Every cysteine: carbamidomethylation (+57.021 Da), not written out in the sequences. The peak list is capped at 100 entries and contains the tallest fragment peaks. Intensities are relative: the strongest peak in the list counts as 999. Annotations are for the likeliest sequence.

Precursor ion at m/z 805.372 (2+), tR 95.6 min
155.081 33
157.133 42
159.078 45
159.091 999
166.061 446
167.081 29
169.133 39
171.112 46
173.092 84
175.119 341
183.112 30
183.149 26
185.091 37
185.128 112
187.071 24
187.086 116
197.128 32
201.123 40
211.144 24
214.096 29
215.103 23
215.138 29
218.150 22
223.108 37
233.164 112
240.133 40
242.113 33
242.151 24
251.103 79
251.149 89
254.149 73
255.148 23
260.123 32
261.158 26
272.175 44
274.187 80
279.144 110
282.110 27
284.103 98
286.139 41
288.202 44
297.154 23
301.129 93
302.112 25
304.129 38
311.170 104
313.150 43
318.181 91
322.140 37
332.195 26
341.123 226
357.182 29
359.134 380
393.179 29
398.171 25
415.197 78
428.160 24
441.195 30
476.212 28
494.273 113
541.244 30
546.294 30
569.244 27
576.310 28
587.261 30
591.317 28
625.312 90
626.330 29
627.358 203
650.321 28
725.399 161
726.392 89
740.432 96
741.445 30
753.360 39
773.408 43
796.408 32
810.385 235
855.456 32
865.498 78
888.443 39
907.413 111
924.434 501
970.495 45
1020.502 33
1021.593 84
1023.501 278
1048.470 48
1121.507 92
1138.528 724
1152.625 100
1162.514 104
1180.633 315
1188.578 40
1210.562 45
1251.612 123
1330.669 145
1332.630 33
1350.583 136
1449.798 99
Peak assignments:
m/z 175.12: y1 +R
m/z 274.19: y2 +V
m/z 494.27: y4 +GY
m/z 625.31: y5 +M
m/z 810.39: y7 +GQ
m/z 924.43: y8 +N
m/z 1023.50: y9 +V
m/z 1138.53: y10 +D
m/z 1251.61: y11 +I
m/z 359.13: b3 +GDW
m/z 907.41: y8-NH3
m/z 1121.51: y10-NH3
m/z 341.12: b3-H2O
m/z 215.10: internal-DV
m/z 302.11: internal-DW
m/z 415.20: internal-DWI
m/z 159.09: immonium W
Candidate sequences:
1) GDWIDVNGQMGYVR	99%
Formula: C70H104N20O22S
Intensity explained: 46%
Protein's organism: Ruegeria pomeroyi
Precursor neutral mass: 1608.729 Da
Probably co-isolated: IFGMNCDQVEEIR [z=2] - b2 261.16, y2 288.20, b3 318.18, y6 773.41, y7 888.44, y8 1048.47, y9 1162.51, y11 1350.58

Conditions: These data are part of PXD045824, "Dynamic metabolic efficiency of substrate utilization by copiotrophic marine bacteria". The study covers Alteromonas macleodii and Ruegeria pomeroyi DSS-3. Sample conditions: strain: DSS-3; material: cells; medium: acetate. Proteins were cut into peptides with trypsin. Source instrument: Orbitrap Fusion.